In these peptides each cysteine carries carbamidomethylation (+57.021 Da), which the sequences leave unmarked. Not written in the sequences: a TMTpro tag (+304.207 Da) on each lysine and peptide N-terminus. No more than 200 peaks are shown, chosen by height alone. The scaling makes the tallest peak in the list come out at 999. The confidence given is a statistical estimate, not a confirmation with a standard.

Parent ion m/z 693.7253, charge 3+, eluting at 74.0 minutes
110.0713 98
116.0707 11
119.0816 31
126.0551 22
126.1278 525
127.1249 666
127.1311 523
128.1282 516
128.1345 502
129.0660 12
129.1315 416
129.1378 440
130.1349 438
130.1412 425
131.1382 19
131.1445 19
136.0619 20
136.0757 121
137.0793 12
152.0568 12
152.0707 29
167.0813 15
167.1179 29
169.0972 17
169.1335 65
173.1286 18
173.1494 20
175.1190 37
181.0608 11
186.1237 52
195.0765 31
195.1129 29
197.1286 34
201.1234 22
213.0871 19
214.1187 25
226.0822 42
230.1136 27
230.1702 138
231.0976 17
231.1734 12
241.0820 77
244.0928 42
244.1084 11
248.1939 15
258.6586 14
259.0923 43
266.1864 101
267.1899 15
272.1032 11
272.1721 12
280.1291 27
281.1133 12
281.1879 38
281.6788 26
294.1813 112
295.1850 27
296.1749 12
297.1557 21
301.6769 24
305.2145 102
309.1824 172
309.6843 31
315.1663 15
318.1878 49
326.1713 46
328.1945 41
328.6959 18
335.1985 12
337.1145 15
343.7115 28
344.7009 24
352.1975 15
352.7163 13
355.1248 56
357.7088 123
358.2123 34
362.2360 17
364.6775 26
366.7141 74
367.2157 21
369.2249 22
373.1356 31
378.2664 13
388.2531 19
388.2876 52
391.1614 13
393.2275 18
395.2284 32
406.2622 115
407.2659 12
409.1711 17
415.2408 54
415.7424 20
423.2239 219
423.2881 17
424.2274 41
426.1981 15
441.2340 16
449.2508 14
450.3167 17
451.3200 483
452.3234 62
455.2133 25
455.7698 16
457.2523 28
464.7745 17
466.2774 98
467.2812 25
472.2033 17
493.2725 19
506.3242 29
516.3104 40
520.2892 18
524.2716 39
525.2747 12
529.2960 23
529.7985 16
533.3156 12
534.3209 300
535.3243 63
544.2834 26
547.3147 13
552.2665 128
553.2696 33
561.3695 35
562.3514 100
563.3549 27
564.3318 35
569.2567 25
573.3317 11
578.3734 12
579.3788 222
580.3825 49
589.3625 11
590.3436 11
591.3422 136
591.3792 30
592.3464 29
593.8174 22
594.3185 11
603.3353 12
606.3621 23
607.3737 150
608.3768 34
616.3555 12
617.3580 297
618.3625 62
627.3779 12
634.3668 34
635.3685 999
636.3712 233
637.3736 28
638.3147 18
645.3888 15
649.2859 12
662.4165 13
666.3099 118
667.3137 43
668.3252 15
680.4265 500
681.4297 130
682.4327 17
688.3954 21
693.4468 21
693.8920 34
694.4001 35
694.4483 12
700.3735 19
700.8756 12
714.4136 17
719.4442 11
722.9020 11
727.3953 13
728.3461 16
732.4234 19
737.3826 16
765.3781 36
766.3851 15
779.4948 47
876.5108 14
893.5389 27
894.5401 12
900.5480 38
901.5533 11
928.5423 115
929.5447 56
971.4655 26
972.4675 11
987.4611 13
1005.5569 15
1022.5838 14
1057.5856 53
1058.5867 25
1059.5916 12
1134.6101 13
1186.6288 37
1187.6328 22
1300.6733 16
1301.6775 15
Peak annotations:
m/z 126.1278: tag reporter
m/z 127.1249: tag reporter
m/z 127.1311: tag reporter
m/z 128.1282: tag reporter
m/z 128.1345: tag reporter
m/z 129.1315: tag reporter
m/z 129.1378: tag reporter
m/z 130.1349: tag reporter
m/z 130.1412: tag reporter
m/z 131.1382: tag reporter
m/z 131.1445: tag reporter
m/z 167.1179: internal-PP-CO
m/z 169.1335: internal-PV-CO
m/z 173.1286: internal-VT-CO
m/z 186.1237: internal-NV-CO
m/z 195.1129: internal-PP
m/z 197.1286: internal-PV
m/z 201.1234: internal-VT
m/z 214.1187: internal-NV
m/z 226.0822: internal-EN-H2O
m/z 230.1136: internal-QT
m/z 231.0976: internal-EE-CO
m/z 241.0820: internal-EE-H2O
m/z 244.0928: internal-EN
m/z 259.0923: internal-EE
m/z 281.6788: y2-NH3(2+)
m/z 294.1813: internal-PPV
m/z 295.1850: internal-PPV+i
m/z 297.1557: internal-NVT-H2O
m/z 305.2145: intact tag
m/z 315.1663: internal-NVT
m/z 326.1713: internal-PVE
m/z 355.1248: internal-EEN-H2O
m/z 373.1356: internal-EEN
m/z 378.2664: a1
m/z 395.2284: internal-TPPV
m/z 406.2622: b1
m/z 407.2659: b1+i
m/z 423.2239: internal-PPVE
m/z 424.2274: internal-PPVE+i
m/z 451.3200: y1
m/z 452.3234: y1+i
m/z 455.2133: internal-PVEE
m/z 472.2033: internal-VEEN
m/z 506.3242: a2
m/z 516.3104: b2-H2O
m/z 534.3209: b2
m/z 535.3243: b2+i
m/z 552.2665: internal-PPVEE
m/z 553.2696: internal-PPVEE+i
m/z 561.3695: y2-H2O
m/z 562.3514: y2-NH3
m/z 563.3549: y2-NH3+i
m/z 569.2567: internal-PVEEN
m/z 579.3788: y2
m/z 580.3825: y2+i
m/z 607.3737: a3
m/z 608.3768: a3+i
m/z 617.3580: b3-H2O
m/z 618.3625: b3-H2O+i
m/z 635.3685: b3
m/z 636.3712: b3+i
m/z 637.3736: b3+2i
m/z 662.4165: y3-H2O
m/z 666.3099: internal-PPVEEN
m/z 667.3137: internal-PPVEEN+i
m/z 668.3252: internal-PVEENV
m/z 680.4265: y3
m/z 681.4297: y3+i
m/z 682.4327: y3+2i
m/z 714.4136: b4-H2O
m/z 722.9020: y10(2+)
m/z 732.4234: b4
m/z 779.4948: y4
m/z 876.5108: y5-NH3
m/z 893.5389: y5
m/z 894.5401: y5+i
m/z 900.5480: a6
m/z 901.5533: a6+i
m/z 928.5423: b6
m/z 929.5447: b6+i
m/z 1005.5569: y6-NH3
m/z 1022.5838: y6
m/z 1057.5856: b7
m/z 1058.5867: b7+i
m/z 1059.5916: b7+2i
m/z 1186.6288: b8
m/z 1187.6328: b8+i
m/z 1300.6733: b9
m/z 1301.6775: b9+i
Proposed sequence: TQTPPVEENVTQK, 99%
Modified residues: only the fixed ones
Precursor error: +1.7 ppm
Matched intensity: 78%
Bond coverage: 11 of 12
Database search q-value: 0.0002
Organism: Homo sapiens
Precursor neutral mass: 2078.154 Da
Order taken from the database: P5-V6

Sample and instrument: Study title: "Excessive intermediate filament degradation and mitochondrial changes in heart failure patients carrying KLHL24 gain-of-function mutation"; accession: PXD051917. Taxon: Homo sapiens. Peptides were produced with trypsin as the protease. Run on Orbitrap Exploris 480, fragmented with HCD.